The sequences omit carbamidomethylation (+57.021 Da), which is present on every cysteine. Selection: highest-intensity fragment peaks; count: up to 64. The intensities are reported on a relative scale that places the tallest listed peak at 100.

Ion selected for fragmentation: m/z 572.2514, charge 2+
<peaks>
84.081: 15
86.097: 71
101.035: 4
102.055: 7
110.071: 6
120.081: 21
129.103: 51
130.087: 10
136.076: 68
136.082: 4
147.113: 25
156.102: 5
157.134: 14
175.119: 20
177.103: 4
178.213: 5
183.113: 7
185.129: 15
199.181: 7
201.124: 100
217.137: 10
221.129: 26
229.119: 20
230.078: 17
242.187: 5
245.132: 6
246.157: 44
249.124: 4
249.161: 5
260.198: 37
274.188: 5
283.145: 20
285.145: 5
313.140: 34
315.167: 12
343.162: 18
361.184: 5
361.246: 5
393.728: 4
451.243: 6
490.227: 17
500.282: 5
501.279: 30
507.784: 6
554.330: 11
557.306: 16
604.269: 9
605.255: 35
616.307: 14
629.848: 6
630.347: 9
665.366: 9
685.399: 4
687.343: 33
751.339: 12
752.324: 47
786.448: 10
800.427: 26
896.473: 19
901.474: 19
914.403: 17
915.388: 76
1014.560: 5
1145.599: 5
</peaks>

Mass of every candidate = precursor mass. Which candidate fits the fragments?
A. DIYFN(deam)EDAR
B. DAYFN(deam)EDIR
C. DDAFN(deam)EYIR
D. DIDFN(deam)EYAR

DIYFN(deam)EDAR, option A.

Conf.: 99%
Fragment matches: 175.119 [y(1) +R]; 246.157 [y(2) +A]; 361.184 [y(3) +D]; 490.227 [y(4) +E]; 605.255 [y(5) +N(deam)]; 752.324 [y(6) +F]; 915.388 [y(7) +Y]; 229.119 [b(2) +DI]; 201.124 [a(2)]; 86.097 [immonium L/I]; 102.055 [immonium E]; 120.081 [immonium F]; 136.076 [immonium Y]